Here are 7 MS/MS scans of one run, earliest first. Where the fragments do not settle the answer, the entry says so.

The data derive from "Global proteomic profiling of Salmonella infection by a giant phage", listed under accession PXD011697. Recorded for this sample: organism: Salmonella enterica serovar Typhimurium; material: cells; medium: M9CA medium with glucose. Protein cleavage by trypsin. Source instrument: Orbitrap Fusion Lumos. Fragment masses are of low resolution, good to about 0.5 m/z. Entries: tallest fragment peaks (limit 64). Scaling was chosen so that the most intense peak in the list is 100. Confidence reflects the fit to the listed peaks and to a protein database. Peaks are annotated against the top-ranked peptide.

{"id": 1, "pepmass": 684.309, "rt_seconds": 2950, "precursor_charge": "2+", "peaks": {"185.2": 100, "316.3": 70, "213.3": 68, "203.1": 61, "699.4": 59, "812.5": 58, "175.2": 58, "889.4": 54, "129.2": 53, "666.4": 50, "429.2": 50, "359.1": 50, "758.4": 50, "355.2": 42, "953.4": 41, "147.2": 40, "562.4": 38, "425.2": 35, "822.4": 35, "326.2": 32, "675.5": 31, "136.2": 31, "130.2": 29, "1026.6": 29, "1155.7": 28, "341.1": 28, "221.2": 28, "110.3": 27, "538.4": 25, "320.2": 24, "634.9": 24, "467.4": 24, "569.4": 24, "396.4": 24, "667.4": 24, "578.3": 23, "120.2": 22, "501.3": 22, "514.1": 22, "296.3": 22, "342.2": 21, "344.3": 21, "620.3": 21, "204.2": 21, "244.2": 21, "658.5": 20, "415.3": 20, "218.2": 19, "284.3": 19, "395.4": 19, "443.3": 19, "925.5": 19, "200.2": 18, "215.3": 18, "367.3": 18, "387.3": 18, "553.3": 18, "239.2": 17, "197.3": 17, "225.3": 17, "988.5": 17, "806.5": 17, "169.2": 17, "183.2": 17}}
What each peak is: y1 or a2 175.2; b2-H2O 185.2; b2 203.1; b3 316.3; a4 387.3; b4 415.3; b5 562.4; p-H2O++ 675.5; y8 806.5; y9 953.4
Best match: MALVM[Oxidation]GAEGEGMR
Certainty: toss-up, 50%
Other possibilities: MALVMGAEGEGM[Oxidation]R, toss-up, 40%
Too few site-determining ions to place the modification firmly.

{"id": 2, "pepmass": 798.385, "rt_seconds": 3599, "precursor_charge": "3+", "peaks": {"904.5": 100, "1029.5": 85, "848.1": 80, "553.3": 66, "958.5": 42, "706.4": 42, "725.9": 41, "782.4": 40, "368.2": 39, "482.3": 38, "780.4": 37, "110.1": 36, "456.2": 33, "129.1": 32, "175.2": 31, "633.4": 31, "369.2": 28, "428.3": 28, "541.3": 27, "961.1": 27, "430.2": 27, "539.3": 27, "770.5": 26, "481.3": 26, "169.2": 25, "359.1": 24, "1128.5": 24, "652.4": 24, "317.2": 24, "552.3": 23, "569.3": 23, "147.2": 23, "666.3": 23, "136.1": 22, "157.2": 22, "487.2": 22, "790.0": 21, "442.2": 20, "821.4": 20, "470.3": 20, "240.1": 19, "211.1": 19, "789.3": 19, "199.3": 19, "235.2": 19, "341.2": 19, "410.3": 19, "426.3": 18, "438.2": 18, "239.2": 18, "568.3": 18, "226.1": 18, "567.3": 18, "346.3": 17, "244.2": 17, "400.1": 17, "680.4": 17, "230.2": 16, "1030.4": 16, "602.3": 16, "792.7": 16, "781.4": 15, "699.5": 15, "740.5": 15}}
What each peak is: immonium H 110.1; a2 129.1; b2 157.2; y1 175.2; b3-H2O 226.1; b3 244.2; b4-H2O 341.2; y3 346.3; b4 359.1; y4-NH3 428.3; b5-NH3 456.2; b6-H2O 568.3; b6-NH3 569.3; y11++ or b12++ 633.4; b7 699.5; y6 706.4; y13++ 725.9; y14++ 782.4; p-H2O+++ 792.7; y7 821.4; y15++ 848.1; y16++ 904.5; y8 958.5; y17++ 961.1; y9 1029.5; y9 iso1 1030.4; y10 or b11 1128.5
Best match: VGSDNLLMINAHVAHDC[Carbamidomethyl]TVGNR
Certainty: near certain, 99%

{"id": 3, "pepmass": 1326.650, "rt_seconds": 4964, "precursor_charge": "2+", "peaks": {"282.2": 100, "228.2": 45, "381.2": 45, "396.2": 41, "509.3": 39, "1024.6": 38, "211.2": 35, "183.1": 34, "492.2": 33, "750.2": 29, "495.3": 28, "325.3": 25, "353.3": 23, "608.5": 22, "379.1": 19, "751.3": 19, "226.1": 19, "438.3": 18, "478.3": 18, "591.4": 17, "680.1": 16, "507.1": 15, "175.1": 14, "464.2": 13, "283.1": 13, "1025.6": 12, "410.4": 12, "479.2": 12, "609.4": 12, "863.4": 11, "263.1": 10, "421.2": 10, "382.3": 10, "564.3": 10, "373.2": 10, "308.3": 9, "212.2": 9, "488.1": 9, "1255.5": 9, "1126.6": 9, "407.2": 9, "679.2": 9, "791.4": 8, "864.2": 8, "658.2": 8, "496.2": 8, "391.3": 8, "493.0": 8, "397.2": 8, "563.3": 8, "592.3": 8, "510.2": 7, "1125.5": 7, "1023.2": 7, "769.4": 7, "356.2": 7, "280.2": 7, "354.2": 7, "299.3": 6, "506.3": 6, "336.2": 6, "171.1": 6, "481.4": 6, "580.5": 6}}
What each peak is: y1 175.1; b2-NH3 211.2; b2 228.2; b3-NH3 308.3; b3 325.3; a4 410.4; b4-NH3 421.2; b4 438.3; a5 481.4; y4 492.2; y4 iso1 493.0; b5 509.3; b5 iso1 510.2; a6 580.5; b6-NH3 591.4; b6-NH3 iso1 592.3; b6 608.5; b6 iso1 609.4; y6 769.4; y18++ 1023.2; y9 1024.6; y9 iso1 1025.6; y10 1125.5
Best match: INPIAVPQFDSTDETPASYNFAVR
Certainty: very likely, 90%

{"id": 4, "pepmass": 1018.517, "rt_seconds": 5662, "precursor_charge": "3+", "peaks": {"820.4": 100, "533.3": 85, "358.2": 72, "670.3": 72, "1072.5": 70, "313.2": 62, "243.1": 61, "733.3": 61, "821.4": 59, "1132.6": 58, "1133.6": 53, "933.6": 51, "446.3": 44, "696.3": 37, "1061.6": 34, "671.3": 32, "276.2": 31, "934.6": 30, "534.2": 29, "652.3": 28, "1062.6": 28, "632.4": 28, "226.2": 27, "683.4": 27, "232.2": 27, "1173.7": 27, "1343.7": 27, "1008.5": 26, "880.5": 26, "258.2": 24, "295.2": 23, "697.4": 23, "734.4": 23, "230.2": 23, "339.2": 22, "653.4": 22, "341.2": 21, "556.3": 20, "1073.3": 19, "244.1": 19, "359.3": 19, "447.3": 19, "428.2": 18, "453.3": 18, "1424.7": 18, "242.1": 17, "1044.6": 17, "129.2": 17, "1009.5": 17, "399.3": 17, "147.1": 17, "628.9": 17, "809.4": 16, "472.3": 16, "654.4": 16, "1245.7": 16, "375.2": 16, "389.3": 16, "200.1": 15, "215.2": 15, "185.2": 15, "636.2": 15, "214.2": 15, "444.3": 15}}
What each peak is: y1-H2O 129.2; y1 147.1; a2 215.2; b2-NH3 226.2; b2 243.1; y2 276.2; b3 358.2; b3 iso1 359.3; y3 389.3; y4-H2O 428.2; y4 446.3; y5 533.3; y5 iso1 534.2; b5 556.3; y6 632.4; b6-H2O 652.3; b6 670.3; b6 iso1 671.3; b12++ 683.4; y7 733.3; y7 iso1 734.4; y8 820.4; y8 iso1 821.4; b8 880.5; y9 933.6; y9 iso1 934.6; b9 1008.5; b9 iso1 1009.5; y10-NH3 1044.6; y10 1061.6; y10 iso1 1062.6; y11 1132.6; y12 1245.7
Best match: NQDPTNPLQNNELTTQLAQISTVSGIEK
Certainty: near certain, 99%

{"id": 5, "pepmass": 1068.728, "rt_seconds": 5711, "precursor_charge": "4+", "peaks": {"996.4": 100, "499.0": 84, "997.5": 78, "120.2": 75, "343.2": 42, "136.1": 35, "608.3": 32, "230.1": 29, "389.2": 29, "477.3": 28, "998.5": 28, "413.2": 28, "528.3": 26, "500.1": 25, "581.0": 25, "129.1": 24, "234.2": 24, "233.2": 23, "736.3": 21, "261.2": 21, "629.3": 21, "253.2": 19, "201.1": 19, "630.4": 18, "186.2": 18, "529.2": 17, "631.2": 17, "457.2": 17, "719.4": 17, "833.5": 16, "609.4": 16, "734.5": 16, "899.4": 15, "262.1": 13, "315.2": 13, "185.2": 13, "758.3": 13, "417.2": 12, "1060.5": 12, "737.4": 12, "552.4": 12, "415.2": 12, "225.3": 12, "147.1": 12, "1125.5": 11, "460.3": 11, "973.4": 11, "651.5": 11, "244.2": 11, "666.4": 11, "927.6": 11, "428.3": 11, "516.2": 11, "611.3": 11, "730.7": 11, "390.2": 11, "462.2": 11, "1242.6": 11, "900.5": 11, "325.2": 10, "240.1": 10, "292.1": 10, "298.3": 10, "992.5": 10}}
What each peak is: immonium F 120.2; immonium Y 136.1; y1 147.1; b2 230.1; y2 234.2; a3 315.2; b3-H2O 325.2; b3 343.2; b4 457.2; y4 477.3; y8++ 499.0; b5 528.3; y5 608.3; y5 iso1 609.4; b6-H2O 611.3; b6 629.3; y6-NH3 719.4; y6 736.3; y6 iso1 737.4; b8 833.5; y7 899.4; y7 iso1 900.5; b10-H2O 973.4; y8 996.4; y8 iso1 997.5; a11 1060.5; y9 1125.5
Best match: NDINATFGSAPSIDLYNNYHPEYFAFGGAEPYQMNESK
Certainty: very likely, 90%

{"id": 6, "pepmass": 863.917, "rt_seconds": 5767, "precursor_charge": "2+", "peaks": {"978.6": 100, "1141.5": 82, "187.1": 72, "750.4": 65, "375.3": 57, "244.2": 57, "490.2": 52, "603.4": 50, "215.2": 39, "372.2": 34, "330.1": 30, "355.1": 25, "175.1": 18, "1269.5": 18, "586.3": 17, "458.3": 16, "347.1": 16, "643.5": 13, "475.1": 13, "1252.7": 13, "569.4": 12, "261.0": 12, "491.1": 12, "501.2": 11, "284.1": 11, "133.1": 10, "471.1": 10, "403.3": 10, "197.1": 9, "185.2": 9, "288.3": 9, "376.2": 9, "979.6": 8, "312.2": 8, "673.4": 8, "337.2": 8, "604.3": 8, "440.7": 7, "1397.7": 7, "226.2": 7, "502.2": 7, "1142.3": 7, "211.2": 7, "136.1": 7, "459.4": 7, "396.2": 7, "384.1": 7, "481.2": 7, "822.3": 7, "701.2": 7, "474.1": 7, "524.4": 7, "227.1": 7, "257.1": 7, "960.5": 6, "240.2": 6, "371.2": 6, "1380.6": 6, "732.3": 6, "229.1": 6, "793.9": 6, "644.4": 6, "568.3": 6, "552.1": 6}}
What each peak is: immonium Y 136.1; y1 175.1; a2 187.1; b2-H2O 197.1; b2 215.2; y2 288.3; b3-H2O 312.2; b3 330.1; y3 375.3; y3 iso1 376.2; b4 458.3; y4 490.2; y4 iso1 491.1; b5-H2O 568.3; b5-NH3 569.4; b5 586.3; y5 603.4; y5 iso1 604.3; b6-NH3 732.3; y6 750.4; y8 978.6; y8 iso1 979.6; y9 1141.5; y9 iso1 1142.3; y10-NH3 1252.7; y10 1269.5; y11 1397.7
Best match: DVDQQYLDFLDSLR
Certainty: near certain, 99%

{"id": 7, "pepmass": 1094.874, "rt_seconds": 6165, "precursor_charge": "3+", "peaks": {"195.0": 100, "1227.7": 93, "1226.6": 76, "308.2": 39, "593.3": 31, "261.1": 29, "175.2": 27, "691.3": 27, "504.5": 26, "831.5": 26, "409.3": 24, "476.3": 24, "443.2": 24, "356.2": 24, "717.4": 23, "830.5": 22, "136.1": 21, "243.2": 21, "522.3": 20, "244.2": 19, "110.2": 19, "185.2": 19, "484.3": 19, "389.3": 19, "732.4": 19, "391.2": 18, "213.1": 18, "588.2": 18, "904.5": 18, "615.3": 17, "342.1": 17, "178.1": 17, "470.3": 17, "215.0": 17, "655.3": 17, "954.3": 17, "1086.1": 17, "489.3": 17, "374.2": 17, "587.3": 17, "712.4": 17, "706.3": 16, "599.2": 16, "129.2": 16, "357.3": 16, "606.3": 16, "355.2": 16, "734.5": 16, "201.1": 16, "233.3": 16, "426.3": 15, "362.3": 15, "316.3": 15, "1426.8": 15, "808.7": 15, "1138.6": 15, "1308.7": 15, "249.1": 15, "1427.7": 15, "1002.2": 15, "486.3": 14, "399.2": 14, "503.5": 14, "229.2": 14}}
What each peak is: immonium H 110.2; immonium Y 136.1; b2 195.0; b3 308.2; y3 389.3; b4-H2O 391.2; b4 409.3; y4 476.3; b5 522.3; b6 593.3; y6 691.3; b7 706.3; b16++ 830.5; y8 904.5; y10 1138.6; y12 1308.7
Best match: GHLTLAIAELESGDDHSVEAVYANVSQSLEK
Certainty: very likely, 90%